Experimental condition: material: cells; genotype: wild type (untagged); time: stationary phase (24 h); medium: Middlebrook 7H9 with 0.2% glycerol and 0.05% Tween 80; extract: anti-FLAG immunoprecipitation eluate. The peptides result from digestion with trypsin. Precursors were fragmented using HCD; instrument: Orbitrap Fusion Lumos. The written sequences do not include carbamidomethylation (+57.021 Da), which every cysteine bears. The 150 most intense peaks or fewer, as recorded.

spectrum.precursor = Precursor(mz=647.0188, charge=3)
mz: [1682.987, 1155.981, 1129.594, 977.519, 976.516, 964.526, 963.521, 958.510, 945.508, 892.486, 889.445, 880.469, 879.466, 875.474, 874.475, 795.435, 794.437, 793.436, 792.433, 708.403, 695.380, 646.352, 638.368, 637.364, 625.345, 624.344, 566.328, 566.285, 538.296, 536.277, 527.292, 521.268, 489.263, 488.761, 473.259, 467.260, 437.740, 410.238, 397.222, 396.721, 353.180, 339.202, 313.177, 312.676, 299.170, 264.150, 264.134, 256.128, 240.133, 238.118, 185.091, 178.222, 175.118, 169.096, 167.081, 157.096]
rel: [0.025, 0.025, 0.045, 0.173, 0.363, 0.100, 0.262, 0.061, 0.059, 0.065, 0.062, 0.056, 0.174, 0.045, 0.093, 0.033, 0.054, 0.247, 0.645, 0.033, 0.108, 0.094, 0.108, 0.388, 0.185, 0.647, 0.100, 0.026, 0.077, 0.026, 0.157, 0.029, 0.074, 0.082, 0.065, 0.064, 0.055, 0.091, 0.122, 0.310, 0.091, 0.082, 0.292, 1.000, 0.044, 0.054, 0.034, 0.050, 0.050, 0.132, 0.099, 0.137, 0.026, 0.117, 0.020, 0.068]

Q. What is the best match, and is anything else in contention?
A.
- APAAVQVPASAPSPAPPSAPR, probability 98%

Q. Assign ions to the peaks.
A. 157.10 int. PS-CO, 167.08 int. PS-H2O, 169.10 b2, 175.12 y1, 185.09 int. PS, 238.12 int. PAS-H2O, 240.13 b3, 256.13 int. PAS, 264.15 y5(2+), 299.17 int. AVQ, 312.68 y6(2+), 313.18 y6(2+) 13C, 339.20 int. PAAV, 353.18 int. APSP, 396.72 y8(2+), 397.22 y8(2+) 13C, 410.24 b5, 467.26 int. PAAVQ, 488.76 y10(2+), 489.26 y10(2+) 13C, 521.27 b6-NH3, 527.29 y5, 538.30 b6, 566.33 int. PAAVQV, 624.34 y6, 625.35 y6 13C, 637.36 b7, 638.37 b7 13C, 695.38 y7, 792.43 y8, 793.44 y8 13C, 794.44 y8 13C2, 795.44 y8 13C3, 874.48 b10-H2O, 875.47 b10-H2O 13C, 879.47 y9, 880.47 y9 13C, 892.49 b10, 945.51 b11-H2O, 958.51 y10-H2O, 963.52 b11, 964.53 b11 13C, 976.52 y10, 977.52 y10 13C, 1129.59 b13-H2O